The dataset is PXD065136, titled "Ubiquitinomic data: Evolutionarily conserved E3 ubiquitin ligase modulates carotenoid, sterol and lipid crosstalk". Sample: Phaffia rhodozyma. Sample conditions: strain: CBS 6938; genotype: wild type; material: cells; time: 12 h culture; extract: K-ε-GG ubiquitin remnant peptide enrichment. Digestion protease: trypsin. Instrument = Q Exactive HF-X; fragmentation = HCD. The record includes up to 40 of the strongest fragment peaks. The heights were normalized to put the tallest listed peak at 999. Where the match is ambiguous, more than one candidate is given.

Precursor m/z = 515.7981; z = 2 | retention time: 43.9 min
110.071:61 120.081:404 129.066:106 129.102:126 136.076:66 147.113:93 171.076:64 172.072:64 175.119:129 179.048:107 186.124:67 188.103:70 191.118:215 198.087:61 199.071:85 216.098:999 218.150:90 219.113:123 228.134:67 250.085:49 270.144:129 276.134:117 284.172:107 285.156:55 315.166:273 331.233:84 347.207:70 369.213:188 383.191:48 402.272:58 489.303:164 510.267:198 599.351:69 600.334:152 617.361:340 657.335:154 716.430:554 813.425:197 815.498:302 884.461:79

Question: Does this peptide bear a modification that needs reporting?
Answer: No, nothing to report.

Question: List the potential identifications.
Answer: TNVVQSALAK
Reliability: very strong, 99%

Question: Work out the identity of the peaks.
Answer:
216.098	b2
716.430	y7
617.361	y6
815.498	y8
315.166	b3
489.303	y5
600.334	y6-17
129.102	y1-18
147.113	y1
218.150	y2
199.071	b2-17
331.233	y3
188.103	a2
599.351	y6-18
228.134	VQ internal
198.087	b2-18
402.272	y4

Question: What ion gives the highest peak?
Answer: The annotation at m/z 216.098 is b2, which stands for the first 2 residues (TN), charge 1+.

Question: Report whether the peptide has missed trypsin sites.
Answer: None present.

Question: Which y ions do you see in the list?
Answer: y1, y2, y3, y4, y5, y6, y7 and y8.